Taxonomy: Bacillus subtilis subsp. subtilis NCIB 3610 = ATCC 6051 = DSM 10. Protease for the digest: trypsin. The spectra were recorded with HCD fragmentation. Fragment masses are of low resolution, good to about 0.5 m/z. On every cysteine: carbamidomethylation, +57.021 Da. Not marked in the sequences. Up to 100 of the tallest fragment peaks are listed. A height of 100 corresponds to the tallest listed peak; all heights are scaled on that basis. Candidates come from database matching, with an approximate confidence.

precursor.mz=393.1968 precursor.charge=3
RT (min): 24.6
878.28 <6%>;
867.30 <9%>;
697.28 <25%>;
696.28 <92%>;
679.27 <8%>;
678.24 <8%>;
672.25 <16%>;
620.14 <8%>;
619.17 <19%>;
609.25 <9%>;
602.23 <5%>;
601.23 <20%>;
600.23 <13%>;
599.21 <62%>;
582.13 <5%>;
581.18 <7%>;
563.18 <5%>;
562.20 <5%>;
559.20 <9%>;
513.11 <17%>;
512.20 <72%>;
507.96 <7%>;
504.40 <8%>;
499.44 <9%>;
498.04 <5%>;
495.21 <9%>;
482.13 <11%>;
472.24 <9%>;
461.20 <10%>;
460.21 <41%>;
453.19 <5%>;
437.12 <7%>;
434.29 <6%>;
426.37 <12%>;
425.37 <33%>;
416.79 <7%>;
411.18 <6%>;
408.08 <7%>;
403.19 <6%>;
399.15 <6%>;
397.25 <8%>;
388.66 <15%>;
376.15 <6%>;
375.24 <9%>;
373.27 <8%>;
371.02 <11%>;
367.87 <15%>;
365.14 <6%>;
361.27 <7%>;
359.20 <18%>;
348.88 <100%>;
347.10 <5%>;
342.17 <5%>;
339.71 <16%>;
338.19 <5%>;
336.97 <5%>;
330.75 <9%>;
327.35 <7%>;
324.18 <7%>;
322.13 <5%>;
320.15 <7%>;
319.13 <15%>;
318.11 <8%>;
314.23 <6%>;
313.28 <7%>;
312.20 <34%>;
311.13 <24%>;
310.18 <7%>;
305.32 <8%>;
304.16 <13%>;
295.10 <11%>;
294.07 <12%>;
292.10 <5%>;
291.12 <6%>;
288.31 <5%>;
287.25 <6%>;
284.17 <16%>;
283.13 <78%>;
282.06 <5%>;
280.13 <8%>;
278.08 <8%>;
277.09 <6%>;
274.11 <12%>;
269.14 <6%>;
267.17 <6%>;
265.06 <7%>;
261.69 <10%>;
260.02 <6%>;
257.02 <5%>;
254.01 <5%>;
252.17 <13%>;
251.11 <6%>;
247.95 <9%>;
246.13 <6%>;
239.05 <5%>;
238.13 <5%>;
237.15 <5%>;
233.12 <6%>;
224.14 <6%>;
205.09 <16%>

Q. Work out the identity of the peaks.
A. y2 312.20, y3 425.37, y4 512.20, y5 599.21, y6 696.28, y6²⁺ 348.88, y8 867.30, b2 311.13, b4 482.13, y4-NH3 495.21, a2 283.13, y3 iso1 426.37, y4 iso1 513.11, y5 iso1 600.23, y6 iso1 697.28

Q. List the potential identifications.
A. YFGNPSSLHR
Confidence: confident

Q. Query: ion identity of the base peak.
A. The peak at m/z 348.88 comes from y6²⁺, that is, the last 6 residues (PSSLHR), charge 2+.

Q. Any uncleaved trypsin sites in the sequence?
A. No missed sites.

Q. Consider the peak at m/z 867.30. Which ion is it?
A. That's y8 at m/z 867.30, in other words the last 8 residues (GNPSSLHR), charge 1+.